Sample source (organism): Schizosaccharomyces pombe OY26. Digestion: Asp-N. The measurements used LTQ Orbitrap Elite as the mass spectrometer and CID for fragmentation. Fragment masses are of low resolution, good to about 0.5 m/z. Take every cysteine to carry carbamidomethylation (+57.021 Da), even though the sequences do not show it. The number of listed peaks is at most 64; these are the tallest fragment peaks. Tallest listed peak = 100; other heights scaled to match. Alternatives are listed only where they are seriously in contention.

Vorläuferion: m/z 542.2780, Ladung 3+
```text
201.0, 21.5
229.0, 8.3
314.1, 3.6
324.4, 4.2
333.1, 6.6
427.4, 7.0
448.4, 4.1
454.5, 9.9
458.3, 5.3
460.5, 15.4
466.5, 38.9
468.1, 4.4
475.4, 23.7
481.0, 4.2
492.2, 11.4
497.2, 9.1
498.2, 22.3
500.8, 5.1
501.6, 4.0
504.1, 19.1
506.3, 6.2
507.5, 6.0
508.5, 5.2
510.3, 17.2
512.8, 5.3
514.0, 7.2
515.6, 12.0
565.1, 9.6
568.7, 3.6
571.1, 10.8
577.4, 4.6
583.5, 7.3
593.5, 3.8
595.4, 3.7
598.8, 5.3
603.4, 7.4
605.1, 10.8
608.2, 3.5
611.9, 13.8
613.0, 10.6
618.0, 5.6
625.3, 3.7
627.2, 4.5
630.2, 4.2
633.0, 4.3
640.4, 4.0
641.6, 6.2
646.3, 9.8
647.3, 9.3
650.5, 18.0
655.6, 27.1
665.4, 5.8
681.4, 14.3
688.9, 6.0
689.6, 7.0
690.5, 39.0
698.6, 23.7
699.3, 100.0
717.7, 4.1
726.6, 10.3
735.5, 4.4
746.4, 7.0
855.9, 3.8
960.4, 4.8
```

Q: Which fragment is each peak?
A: {"314.1": "y3", "427.4": "y4", "665.4": "y6", "458.3": "y8²⁺", "583.5": "y10²⁺", "611.9": "y11²⁺", "655.6": "y12²⁺", "699.3": "y13²⁺", "466.5": "y13³⁺", "504.1": "y14³⁺", "229.0": "b2", "960.4": "b9", "735.5": "b14²⁺", "510.3": "y5-H2O", "726.6": "b14-H2O²⁺", "201.0": "a2"}

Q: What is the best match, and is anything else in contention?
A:
1. DLSSGHLLHHTLGTH (99%)

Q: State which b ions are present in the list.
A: b2, b9 and b14.

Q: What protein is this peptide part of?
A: Probable pyruvate decarboxylase Pdc101 (pdc101, Q92345), residues 111 to 125.

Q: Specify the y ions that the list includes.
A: y3, y4, y6, y8, y10, y11, y12, y13 and y14.

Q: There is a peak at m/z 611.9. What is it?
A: What appears at m/z 611.9 is y11²⁺, namely the last 11 residues (GHLLHHTLGTH), charge 2+.